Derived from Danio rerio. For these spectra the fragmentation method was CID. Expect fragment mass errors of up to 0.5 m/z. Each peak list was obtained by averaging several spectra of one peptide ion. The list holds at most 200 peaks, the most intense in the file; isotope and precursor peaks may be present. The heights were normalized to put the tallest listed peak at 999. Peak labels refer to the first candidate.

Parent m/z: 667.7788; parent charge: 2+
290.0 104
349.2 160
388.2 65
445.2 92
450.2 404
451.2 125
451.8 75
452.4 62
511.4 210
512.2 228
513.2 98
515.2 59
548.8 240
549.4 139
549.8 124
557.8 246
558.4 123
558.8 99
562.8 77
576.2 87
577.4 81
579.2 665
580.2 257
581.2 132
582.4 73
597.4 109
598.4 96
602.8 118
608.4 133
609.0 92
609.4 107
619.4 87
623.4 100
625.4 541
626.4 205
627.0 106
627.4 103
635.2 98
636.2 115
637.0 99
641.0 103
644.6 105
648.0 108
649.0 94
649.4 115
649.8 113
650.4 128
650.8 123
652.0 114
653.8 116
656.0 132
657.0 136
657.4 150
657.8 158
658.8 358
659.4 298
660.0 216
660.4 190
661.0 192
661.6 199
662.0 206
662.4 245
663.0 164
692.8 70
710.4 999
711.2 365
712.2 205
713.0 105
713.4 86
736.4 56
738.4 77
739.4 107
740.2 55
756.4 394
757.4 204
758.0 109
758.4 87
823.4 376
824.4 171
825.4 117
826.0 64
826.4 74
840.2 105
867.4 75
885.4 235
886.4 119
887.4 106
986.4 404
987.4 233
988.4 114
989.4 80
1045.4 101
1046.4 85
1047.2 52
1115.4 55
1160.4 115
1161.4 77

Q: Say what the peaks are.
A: 450.2 = y(3); 579.2 = y(4); 710.4 = y(5); 823.4 = y(6); 986.4 = y(7); 557.8 = y(8)²⁺; 349.2 = b(3); 512.2 = b(4); 625.4 = b(5); 756.4 = b(6); 885.4 = b(7); 1045.4 = b(8); 1160.4 = b(9); 738.4 = b(6)-H2O; 867.4 = b(7)-H2O; 658.8 = precursor-H2O²⁺; 451.2 = y(3)+i; 513.2 = b(4)+i; 580.2 = y(4)+i; 626.4 = b(5)+i; 757.4 = b(6)+i; 824.4 = y(6)+i; 886.4 = b(7)+i; 987.4 = y(7)+i; 1046.4 = b(8)+i; 1161.4 = b(9)+i

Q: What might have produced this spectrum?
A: GYQYIMEC[Carbamidomethyl]DR, 99%

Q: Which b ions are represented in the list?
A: b3, b4, b5, b6, b7, b8 and b9.

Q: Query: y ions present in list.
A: y3, y4, y5, y6, y7 and y8.

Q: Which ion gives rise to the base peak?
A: Assignment for m/z 710.4: y(5), i.e. the last 5 residues (MECDR), charge 1+.